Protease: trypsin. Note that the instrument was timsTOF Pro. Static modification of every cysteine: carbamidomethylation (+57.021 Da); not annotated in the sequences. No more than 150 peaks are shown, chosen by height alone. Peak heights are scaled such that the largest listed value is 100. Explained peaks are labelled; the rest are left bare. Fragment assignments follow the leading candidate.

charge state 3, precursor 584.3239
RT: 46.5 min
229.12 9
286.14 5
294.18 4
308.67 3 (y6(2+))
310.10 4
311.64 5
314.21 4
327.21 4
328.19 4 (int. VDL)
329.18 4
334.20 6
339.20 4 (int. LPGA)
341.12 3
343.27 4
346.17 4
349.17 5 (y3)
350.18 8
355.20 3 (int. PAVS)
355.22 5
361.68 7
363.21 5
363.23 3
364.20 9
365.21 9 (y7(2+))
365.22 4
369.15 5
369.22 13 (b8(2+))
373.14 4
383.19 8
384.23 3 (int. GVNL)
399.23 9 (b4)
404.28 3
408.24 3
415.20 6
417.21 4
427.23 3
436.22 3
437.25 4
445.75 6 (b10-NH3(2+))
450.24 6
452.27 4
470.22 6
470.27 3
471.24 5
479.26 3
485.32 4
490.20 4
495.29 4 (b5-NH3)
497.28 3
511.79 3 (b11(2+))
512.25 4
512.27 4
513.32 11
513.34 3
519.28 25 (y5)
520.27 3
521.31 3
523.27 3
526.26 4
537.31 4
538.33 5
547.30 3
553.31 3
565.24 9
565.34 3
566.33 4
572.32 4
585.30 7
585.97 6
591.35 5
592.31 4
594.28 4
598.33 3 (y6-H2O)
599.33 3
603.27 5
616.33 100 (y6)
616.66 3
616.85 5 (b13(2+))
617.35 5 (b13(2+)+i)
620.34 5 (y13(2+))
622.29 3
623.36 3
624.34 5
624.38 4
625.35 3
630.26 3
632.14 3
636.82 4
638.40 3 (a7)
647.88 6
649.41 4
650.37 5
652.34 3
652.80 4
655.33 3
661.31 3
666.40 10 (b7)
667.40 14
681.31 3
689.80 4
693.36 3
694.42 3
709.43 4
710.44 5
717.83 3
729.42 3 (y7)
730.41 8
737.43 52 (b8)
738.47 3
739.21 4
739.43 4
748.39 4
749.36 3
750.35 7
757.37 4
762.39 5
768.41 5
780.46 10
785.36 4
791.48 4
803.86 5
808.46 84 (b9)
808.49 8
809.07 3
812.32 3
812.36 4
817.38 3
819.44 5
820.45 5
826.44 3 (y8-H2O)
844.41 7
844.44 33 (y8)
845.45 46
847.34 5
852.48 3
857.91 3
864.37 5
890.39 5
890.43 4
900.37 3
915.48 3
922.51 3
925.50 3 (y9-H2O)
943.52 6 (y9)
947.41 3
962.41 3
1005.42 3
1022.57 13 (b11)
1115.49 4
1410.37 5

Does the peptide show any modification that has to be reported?
Modifications to report: none.

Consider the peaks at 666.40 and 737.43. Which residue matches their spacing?
gap=71.03; residue=alanine (A); residue mass=71.04

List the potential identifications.
KGVNLPGAAVDLPAVSDK
Confidence: 99%

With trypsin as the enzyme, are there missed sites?
It contains 1, located after K1.

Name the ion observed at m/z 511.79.
The signal at m/z 511.79 is annotated b11(2+): the first 11 residues (KGVNLPGAAVD), charge 2+.